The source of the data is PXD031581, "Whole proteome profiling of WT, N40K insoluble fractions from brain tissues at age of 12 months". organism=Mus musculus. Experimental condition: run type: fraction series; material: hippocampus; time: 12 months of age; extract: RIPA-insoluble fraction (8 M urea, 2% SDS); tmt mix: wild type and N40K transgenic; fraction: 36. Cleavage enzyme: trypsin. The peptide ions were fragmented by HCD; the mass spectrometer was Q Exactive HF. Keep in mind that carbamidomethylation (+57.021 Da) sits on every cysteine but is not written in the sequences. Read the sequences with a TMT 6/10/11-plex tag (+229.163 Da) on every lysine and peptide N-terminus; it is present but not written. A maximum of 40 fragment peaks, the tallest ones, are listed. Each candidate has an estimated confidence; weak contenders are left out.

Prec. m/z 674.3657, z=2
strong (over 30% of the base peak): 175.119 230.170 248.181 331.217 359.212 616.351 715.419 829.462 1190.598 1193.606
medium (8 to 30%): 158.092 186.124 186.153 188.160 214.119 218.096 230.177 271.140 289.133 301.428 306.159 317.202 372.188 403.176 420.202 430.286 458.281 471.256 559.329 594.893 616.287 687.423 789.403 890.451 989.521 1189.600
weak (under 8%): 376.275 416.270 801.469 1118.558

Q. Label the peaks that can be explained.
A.
  175.119 y1+
  306.159 y2+
  420.202 y3+
  789.403 y7+
  890.451 y8+
  989.521 y9+
  359.212 b1+
  458.281 b2+
  559.329 b3+
  616.351 b4+
  715.419 b5+
  829.462 b6+
  158.092 y1-NH3+
  289.133 y2-NH3+
  403.176 y3-NH3+
  616.287 y5-NH3+
  331.217 a1+
  430.286 a2+
  687.423 a5+
  801.469 a6+
  186.124 internal VN-CO
  214.119 internal VN
  271.140 internal GVN
  372.188 internal TGVN
  230.170 intact tag

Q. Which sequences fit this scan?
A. EVTGVNVNMR
Probability: 0.99

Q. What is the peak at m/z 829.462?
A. The peak at m/z 829.462 is assigned to b6+, which represents the first 6 residues (EVTGVN), charge 1+.

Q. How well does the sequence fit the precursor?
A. -0.8 ppm, based on a calculated m/z of 674.3662.

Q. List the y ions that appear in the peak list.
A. y1, y2, y3, y7, y8 and y9.